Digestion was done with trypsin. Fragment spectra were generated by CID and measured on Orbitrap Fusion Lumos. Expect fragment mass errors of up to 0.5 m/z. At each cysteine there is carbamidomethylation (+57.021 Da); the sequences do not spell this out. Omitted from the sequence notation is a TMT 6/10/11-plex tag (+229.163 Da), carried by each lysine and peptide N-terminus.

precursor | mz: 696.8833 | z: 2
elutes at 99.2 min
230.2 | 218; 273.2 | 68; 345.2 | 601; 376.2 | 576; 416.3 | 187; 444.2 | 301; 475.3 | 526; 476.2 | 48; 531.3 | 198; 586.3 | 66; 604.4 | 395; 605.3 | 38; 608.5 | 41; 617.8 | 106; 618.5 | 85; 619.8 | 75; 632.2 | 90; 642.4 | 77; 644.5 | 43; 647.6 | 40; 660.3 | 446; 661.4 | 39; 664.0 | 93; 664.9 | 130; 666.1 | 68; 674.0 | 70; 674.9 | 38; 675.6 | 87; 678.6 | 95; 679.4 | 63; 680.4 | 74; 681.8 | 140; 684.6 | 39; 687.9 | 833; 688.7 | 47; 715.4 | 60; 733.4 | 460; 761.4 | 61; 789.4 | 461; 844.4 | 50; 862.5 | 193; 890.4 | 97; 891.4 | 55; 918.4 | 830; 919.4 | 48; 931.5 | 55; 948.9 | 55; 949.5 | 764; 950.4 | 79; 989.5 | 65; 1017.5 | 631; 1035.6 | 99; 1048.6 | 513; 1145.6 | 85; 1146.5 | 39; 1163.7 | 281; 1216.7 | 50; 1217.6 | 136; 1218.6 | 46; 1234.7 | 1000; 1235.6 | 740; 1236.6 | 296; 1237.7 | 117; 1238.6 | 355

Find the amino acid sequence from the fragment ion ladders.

Precursor at m/z 696.8833 and 2+, hence neutral mass 1391.752 Da.

Reading the y ions from the C-terminus, with water plus a proton (19.018) as the start:
y1 376.2: +357.2 = K(+229.16)
y3 604.4: +228.2 = perhaps D + L/I, or E + V, or M + P, or N + N (order unknown)
y4 733.4: +129.0 = E
y5 862.5: +129.1 = E
y6 949.5: +87.0 = S
y7 1048.6: +99.1 = V
Last y ion to whole peptide (MH+): 344.2 = D with the terminal +229.16

From the N-terminus, the b series, with one proton (1.007) as its origin:
b1 345.2: +344.2 = D with the terminal +229.16
b2 444.2: +99.0 = V
b3 531.3: +87.1 = S
b4 660.3: +129.0 = E
b5 789.4: +129.1 = E
b6 918.4: +129.0 = E
b7 1017.5: +99.1 = V
Subtracting water and the last b ion from MH+: 357.2 = K(+229.16)

Peptide: DVSEEEVK | calculated mass: 1391.755 Da.

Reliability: 99%
Peaks accounted for:
m/z 376.2: y1
m/z 604.4: y3
m/z 733.4: y4
m/z 862.5: y5
m/z 949.5: y6
m/z 1048.6: y7
m/z 345.2: b1
m/z 444.2: b2
m/z 531.3: b3
m/z 660.3: b4
m/z 789.4: b5
m/z 918.4: b6
m/z 1017.5: b7
m/z 586.3: y3-H2O
m/z 715.4: y4-H2O
m/z 844.4: y5-H2O
m/z 931.5: y6-H2O
m/z 642.4: b4-H2O
m/z 416.3: a2
m/z 761.4: a5
m/z 890.4: a6
m/z 989.5: a7
m/z 475.3: y2 or y6^2+
m/z 687.9: p-H2O^2+
m/z 605.3: y3 13C
m/z 661.4: b4 13C
m/z 919.4: b6 13C
m/z 950.4: y6 13C